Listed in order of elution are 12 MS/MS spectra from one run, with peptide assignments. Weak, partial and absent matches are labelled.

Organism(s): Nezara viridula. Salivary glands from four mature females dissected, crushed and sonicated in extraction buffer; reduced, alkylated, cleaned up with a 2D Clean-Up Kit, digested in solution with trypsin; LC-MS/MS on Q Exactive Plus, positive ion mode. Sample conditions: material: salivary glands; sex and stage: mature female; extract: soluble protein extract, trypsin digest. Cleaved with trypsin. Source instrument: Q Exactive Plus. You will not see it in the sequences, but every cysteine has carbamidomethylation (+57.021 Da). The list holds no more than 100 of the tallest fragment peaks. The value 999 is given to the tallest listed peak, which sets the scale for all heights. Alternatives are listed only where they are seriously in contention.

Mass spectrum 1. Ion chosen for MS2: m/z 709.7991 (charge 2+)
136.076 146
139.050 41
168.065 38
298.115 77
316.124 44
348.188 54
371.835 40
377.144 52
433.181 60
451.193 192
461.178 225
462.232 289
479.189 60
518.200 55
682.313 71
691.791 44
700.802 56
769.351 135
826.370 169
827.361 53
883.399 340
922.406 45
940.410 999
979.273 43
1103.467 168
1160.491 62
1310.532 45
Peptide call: unknown

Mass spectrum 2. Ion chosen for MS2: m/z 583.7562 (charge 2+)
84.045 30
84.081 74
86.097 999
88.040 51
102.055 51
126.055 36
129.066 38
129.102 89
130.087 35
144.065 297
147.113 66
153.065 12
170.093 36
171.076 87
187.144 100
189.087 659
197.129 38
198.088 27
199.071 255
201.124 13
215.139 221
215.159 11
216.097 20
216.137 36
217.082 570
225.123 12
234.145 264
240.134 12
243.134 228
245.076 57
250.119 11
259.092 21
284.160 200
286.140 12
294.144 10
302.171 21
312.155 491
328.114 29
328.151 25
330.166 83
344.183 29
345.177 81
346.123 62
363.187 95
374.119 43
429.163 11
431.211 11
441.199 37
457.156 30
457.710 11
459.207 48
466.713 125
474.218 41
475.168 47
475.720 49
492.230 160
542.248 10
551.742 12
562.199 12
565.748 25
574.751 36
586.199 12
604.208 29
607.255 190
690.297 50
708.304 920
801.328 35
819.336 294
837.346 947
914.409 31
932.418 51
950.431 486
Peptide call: ESETDSEEIK - 0.35
Fragment annotation:
  84.045 immonium E-H2O
  84.081 immonium K-NH3
  86.097 immonium L/I
  88.040 immonium D
  102.055 a(1)
  129.102 y(1)-H2O
  130.087 y(1)-NH3
  147.113 y(1)
  189.087 a(2)
  199.071 b(2)-H2O
  217.082 b(2)
  328.114 b(3)-H2O
  346.123 b(3)
  429.163 b(4)-H2O
  459.207 int. SEEI
  466.713 y(8)-H2O++
  475.720 y(8)++
  562.199 b(5)
  574.751 p-H2O++
  932.418 y(8)-H2O
  950.431 y(8)
Likely co-fragmented peptide: DTLQTDEESK [z=2] - y(2) 234.145, b(3) 330.166, y(3) 363.187, y(4) 492.230, y(5) 607.255, y(6) 708.304

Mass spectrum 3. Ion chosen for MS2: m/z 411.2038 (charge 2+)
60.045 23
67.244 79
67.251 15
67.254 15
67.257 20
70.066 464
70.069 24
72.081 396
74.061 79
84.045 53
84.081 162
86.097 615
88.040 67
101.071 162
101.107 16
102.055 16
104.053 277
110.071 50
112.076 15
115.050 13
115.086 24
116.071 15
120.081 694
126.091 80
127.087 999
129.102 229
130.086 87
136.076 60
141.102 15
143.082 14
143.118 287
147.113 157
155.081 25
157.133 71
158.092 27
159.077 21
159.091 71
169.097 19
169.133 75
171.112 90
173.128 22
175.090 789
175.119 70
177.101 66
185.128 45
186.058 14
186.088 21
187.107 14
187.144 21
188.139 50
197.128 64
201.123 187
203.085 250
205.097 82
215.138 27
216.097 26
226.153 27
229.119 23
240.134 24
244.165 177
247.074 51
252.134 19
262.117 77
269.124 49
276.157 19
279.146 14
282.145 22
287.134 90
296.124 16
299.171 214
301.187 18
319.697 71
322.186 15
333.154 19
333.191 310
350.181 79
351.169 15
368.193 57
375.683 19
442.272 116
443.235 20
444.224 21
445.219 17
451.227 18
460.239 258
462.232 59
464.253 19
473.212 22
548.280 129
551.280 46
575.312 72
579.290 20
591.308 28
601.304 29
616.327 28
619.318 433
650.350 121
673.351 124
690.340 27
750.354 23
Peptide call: AMASQWK - 0.80
Fragment annotation:
  60.045 immonium S
  84.045 immonium Q-NH3
  84.081 immonium K-NH3
  101.071 immonium Q
  101.107 immonium K
  104.053 immonium M
  129.102 y(1)-H2O
  130.086 y(1)-NH3
  147.113 y(1)
  159.091 immonium W
  175.090 a(2)
  203.085 b(2)
  269.124 int. ASQ-H2O
  287.134 int. ASQ
  333.191 y(2)
  375.683 y(6)++
  444.224 y(3)-NH3
  473.212 int. ASQW
  548.280 y(4)
  601.304 y(5)-H2O
  619.318 y(5)
  750.354 y(6)

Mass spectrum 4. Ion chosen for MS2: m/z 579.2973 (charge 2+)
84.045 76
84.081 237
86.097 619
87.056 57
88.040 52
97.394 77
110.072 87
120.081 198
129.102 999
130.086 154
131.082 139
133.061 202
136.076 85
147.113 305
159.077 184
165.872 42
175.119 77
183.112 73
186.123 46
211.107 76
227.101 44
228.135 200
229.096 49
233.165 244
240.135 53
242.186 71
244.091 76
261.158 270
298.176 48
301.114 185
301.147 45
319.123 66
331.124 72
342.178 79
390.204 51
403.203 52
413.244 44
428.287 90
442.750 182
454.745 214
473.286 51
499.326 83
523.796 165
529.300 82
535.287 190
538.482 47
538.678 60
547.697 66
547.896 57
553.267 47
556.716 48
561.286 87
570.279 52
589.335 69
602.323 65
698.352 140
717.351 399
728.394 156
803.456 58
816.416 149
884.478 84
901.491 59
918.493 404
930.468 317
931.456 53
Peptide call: LNNVDENIAR - 0.90
Modified residues: none; Calculated mass: 1156.5836 Da; Cleavages seen: 6 of 9; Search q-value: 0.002; Species: Nezara viridula
Fragment annotation:
  84.045 immonium E-H2O
  86.097 immonium L/I
  87.056 immonium N
  88.040 immonium D
  175.119 y(1)
  211.107 b(2)-NH3
  228.135 b(2)
  342.178 b(3)
  473.286 y(4)
  602.323 y(5)
  717.351 y(6)
  816.416 y(7)
  930.468 y(8)

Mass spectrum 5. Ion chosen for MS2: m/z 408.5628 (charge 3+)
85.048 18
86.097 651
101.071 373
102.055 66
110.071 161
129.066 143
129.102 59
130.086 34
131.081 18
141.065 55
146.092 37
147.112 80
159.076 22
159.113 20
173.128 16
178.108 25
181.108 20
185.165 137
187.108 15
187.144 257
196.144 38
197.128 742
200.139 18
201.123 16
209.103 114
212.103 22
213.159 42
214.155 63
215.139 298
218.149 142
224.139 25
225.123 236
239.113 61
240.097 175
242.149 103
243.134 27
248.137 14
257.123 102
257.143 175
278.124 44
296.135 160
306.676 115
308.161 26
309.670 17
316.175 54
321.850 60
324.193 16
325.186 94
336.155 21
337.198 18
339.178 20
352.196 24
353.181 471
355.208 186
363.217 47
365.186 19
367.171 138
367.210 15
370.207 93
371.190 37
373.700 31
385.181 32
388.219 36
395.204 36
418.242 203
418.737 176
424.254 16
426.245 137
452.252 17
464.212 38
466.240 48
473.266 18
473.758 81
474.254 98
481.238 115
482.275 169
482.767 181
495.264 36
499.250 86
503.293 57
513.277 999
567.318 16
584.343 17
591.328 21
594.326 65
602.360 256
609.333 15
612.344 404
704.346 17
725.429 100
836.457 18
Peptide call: QQLEKIHEAK - 0.45
Fragment annotation:
  86.097 immonium L/I
  101.071 a(1)
  102.055 immonium E
  110.071 immonium H
  129.102 y(1)-H2O
  130.086 y(1)-NH3
  147.112 y(1)
  200.139 y(2)-H2O
  201.123 y(2)-NH3
  218.149 y(2)
  239.113 b(2)-H2O
  240.097 b(2)-NH3
  257.123 b(2)
  352.196 b(3)-H2O
  353.181 b(3)-NH3
  363.217 y(6)++
  370.207 b(3)
  371.190 int. QLE
  418.737 y(7)-H2O++
  466.240 y(4)-H2O
  481.238 b(4)-H2O
  499.250 b(4)
  609.333 b(5)-H2O
  725.429 y(6)
  836.457 y(7)-H2O

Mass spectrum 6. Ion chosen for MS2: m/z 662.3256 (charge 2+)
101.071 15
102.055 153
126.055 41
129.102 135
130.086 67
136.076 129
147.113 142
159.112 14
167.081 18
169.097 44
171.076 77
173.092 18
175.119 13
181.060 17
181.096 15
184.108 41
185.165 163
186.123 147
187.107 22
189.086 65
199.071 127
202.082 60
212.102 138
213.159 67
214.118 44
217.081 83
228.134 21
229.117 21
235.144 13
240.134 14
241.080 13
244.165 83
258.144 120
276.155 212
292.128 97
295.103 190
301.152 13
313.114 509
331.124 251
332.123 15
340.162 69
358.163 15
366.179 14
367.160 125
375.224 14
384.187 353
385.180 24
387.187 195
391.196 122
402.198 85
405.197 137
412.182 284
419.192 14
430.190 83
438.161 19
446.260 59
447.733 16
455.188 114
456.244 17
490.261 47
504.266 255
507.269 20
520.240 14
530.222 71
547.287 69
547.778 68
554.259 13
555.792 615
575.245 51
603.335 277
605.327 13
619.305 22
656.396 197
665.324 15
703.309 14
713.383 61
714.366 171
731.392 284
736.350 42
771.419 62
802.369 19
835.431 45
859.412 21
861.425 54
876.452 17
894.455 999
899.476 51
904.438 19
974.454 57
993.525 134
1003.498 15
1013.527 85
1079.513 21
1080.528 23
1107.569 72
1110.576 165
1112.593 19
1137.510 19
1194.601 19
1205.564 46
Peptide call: no peptide assigned

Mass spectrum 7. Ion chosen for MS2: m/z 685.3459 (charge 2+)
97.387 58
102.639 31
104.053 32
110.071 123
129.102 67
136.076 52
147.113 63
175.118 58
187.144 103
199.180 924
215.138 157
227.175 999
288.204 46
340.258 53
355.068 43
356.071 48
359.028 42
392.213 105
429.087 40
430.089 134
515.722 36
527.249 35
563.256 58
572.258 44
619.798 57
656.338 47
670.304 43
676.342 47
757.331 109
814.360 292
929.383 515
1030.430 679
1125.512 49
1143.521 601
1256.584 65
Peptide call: no confident match

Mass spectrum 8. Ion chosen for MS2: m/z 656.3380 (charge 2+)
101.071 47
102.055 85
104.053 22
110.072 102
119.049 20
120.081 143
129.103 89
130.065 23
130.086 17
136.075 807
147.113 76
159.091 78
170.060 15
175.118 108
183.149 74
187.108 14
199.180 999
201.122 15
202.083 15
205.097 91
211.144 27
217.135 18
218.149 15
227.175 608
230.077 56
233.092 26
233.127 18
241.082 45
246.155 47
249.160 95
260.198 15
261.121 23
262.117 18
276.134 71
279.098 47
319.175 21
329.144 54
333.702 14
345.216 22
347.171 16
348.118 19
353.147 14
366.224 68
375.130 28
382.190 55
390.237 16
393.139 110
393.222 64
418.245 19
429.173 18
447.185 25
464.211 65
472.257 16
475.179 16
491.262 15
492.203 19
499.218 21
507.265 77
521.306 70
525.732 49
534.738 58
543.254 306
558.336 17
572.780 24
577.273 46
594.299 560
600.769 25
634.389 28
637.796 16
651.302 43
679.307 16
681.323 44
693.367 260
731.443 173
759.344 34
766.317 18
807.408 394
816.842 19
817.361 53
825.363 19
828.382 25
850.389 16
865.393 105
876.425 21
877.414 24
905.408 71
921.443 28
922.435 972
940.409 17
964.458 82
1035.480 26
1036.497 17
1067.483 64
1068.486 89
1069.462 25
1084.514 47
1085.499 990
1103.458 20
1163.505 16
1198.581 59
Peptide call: not identified
Part of the spectrum fits: LLYNNVSNFAR [z=2] - y(1) 175.118, b(2) 227.175, y(2) 246.155, b(3) 390.237, y(3) 393.222, y(4) 507.265, y(5) 594.299, y(6) 693.367, y(7) 807.408, y(9) 1084.514

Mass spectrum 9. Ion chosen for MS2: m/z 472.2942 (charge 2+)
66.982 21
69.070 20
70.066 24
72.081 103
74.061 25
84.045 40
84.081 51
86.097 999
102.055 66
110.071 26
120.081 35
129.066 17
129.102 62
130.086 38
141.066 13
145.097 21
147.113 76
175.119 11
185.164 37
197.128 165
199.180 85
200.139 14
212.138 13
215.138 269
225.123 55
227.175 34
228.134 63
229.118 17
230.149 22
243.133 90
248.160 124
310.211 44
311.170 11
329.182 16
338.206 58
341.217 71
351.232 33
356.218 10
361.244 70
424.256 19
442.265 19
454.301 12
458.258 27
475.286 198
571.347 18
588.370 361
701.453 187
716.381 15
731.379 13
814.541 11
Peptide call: EILEKALK - 0.55
Fragment annotation:
  84.045 immonium E-H2O
  84.081 immonium K-NH3
  86.097 immonium L/I
  102.055 a(1)
  129.102 y(1)-H2O
  130.086 y(1)-NH3
  147.113 y(1)
  199.180 int. IL-CO
  200.139 int. KA
  215.138 a(2)
  225.123 b(2)-H2O
  227.175 int. IL
  243.133 b(2)
  311.170 int. EKA-H2O
  329.182 int. EKA
  338.206 b(3)-H2O
  351.232 y(6)++
  356.218 b(3)
  442.265 int. LEKA
  571.347 y(5)-NH3
  588.370 y(5)
  701.453 y(6)
  814.541 y(7)

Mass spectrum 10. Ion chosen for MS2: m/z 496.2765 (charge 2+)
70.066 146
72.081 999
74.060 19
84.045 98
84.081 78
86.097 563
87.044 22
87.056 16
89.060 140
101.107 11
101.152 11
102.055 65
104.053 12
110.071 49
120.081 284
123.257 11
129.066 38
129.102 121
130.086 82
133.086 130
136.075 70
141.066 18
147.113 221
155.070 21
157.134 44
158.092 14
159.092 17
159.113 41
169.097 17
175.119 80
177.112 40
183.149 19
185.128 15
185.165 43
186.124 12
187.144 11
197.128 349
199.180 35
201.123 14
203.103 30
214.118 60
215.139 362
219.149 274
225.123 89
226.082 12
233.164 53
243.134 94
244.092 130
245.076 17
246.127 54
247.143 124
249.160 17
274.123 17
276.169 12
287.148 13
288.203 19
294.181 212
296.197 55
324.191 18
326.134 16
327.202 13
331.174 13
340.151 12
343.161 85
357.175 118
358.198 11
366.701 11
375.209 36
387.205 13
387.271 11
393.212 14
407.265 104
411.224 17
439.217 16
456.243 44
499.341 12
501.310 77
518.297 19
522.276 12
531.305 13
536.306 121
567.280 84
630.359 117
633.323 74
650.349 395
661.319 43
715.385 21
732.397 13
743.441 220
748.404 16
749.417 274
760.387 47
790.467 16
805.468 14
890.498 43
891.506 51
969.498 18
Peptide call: TEPKIEFK - 0.45
Fragment annotation:
  70.066 immonium P
  74.060 a(1)
  84.045 immonium E-H2O
  84.081 immonium K-NH3
  86.097 immonium L/I
  101.107 immonium K
  102.055 immonium E
  120.081 immonium F
  129.102 y(1)-H2O
  130.086 y(1)-NH3
  147.113 y(1)
  203.103 a(2)
  276.169 y(2)-H2O
  294.181 y(2)
  324.191 y(5)-NH3++
  439.217 b(4)-NH3
  456.243 b(4)
  518.297 y(4)-H2O
  536.306 y(4)
  743.441 y(6)-H2O
  890.498 y(7)

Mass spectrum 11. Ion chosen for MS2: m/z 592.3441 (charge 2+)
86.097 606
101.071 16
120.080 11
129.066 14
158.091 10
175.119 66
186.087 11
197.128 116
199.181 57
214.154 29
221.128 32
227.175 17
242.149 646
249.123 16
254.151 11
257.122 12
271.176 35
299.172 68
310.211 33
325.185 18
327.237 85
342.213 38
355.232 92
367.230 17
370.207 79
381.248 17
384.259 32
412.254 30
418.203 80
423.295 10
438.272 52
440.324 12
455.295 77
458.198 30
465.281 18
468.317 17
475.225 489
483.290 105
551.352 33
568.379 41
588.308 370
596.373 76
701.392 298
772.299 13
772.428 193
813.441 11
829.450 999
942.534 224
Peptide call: not identified

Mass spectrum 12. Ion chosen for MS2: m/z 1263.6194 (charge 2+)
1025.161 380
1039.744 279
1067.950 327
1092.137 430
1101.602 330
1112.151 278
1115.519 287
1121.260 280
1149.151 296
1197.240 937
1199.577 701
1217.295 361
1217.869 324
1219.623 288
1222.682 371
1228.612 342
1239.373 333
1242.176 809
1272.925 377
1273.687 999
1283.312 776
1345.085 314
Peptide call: no reliable match